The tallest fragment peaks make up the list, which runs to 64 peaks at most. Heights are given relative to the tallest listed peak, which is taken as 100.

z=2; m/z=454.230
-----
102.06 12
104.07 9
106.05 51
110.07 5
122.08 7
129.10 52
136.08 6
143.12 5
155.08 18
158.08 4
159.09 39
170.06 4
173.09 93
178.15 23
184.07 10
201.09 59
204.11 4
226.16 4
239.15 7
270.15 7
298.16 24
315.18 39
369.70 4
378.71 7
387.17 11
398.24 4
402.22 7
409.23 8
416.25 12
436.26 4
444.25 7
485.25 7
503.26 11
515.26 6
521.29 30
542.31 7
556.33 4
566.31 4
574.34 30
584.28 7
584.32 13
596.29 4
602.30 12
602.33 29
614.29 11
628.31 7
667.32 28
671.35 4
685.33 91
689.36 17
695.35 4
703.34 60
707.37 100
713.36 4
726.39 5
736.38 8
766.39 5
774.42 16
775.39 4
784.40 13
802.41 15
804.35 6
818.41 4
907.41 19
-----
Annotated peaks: 106.05 is y1, 521.29 is y5, 707.37 is y6, 201.09 is b2, 387.17 is b3, 515.26 is b4, 602.30 is b5, 703.34 is b6, 802.41 is b7, 689.36 is y6-H2O, 818.41 is y7-H2O, 584.28 is b5-H2O, 685.33 is b6-H2O, 784.40 is b7-H2O, 173.09 is a2, 774.42 is a7, 315.18 is internal-WK, 402.22 is internal-WKS, 416.25 is internal-KSTV, 503.26 is internal-WKST, 102.06 is Imm-E, 159.09 is Imm-W
Likeliest peptide: AEWKSTVS, probability 99%
Mods: none; Molecular formula: C40H62N10O14; Calculated monoisotopic mass: 906.4447 Da; Matched intensity: 62%; Bond coverage: 6 of 7; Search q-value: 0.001; Protein: Isoleucine--tRNA ligase, cytoplasmic (IARS1, P41252)

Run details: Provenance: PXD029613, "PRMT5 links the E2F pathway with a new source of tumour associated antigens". Organism(s): Homo sapiens. Conditions of this sample: strain: HCT116; material: colon cancer cells. The peptides were analyzed without enzymatic digestion. The instrument in this experiment was Orbitrap Fusion Lumos.